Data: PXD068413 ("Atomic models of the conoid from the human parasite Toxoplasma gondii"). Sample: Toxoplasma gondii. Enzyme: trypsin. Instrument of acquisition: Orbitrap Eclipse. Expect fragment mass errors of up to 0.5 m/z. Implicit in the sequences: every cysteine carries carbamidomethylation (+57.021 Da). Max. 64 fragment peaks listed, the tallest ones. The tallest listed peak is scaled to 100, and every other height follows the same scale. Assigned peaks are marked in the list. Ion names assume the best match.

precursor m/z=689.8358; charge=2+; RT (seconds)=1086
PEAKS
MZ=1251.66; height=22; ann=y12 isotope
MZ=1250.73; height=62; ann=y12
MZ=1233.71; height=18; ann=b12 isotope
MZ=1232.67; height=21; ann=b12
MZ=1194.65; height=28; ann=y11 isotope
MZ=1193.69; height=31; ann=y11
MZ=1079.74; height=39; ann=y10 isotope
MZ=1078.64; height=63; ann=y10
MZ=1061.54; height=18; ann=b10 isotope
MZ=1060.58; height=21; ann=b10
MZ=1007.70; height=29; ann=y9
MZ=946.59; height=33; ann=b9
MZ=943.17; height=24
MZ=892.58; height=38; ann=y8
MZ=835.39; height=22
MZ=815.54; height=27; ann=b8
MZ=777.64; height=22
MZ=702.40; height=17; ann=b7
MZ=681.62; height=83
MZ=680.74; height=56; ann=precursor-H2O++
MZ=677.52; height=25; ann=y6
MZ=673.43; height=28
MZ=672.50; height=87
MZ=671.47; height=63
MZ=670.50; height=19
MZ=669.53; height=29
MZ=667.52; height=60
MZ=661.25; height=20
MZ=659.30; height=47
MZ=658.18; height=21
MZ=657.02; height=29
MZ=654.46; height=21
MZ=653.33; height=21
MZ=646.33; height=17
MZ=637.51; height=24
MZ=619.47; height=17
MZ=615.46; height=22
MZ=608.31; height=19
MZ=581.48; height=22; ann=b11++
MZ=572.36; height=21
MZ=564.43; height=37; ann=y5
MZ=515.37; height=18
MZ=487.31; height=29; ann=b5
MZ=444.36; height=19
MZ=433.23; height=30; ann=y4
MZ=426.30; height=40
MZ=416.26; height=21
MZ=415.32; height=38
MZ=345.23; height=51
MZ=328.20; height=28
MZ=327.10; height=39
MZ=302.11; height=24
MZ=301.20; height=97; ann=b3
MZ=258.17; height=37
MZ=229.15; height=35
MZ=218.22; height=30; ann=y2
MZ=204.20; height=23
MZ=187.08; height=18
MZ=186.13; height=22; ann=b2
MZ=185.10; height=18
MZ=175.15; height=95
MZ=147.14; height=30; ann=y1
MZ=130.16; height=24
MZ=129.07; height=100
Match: KGN(+0.98)ADSQLMNTAK [98%]
Chemical formula: C55H95N17O22S | Bond coverage: 11 of 12 | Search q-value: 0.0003 | Protein: ADP/ATP translocase (TGME49_249900, A0A125YLS6) | Position in protein: 14-26 | Protein's organism: Toxoplasma gondii | Order not fixed by the main ion series: S6-Q7